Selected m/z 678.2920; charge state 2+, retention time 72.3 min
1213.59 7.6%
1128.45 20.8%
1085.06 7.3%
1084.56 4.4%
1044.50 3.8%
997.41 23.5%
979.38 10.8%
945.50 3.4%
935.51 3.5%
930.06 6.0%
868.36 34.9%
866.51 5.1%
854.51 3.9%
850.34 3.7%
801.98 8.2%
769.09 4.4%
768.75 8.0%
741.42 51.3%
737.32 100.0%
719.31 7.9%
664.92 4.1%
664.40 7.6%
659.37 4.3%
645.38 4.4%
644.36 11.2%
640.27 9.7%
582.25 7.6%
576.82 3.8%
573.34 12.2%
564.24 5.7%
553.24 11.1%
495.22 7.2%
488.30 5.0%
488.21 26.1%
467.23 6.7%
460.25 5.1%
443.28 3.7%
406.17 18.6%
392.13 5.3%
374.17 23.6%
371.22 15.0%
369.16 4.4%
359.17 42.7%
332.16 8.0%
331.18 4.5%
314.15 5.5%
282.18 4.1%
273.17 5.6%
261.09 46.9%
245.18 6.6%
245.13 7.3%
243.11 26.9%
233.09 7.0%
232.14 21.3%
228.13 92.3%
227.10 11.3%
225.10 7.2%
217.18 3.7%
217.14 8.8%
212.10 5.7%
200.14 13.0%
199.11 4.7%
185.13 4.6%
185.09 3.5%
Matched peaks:
y2 +SH: 243.11
y3 +Y: 406.17
y4 +F: 553.24
y5 +S: 640.27
y6 +P: 737.32
y6^2: 369.16
y7 +M: 868.36
y8 +E: 997.41
y9 +M: 1128.45
b2 +[Carbamyl]-AI: 228.13
b3 +M: 359.17
b4 +E: 488.21
y2-18: 225.10
y6-18: 719.31
a2: 200.14
a3: 331.18
internal-PS: 185.09
internal-IM-28: 217.14
internal-ME-28: 233.09
internal-IM: 245.13
internal-ME: 261.09
internal-PSF-18: 314.15
internal-PSF: 332.16
internal-IME: 374.17
internal-MEM: 392.13
internal-PSFY: 495.22
internal-PSFYS: 582.25
Likeliest peptide: [Carbamyl]-AIMEMPSFYSH (confident)
PTMs: carbamylation on the N-terminus
Elemental formula: C60H86N14O18S2
Theoretical neutral mass: 1354.5686 Da
From protein: Double-stranded RNA-specific adenosine deaminase (ADAR, P55265)
Residues: 475-485

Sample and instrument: The sample is from Homo sapiens. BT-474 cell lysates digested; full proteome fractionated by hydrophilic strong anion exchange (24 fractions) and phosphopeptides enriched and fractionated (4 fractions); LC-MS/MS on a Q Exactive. Experimental condition: strain: BT-474; material: cultured breast cancer cells; extract: full proteome, hydrophilic strong anion exchange fractionation; fraction: 19. The data were collected using HCD fragmentation.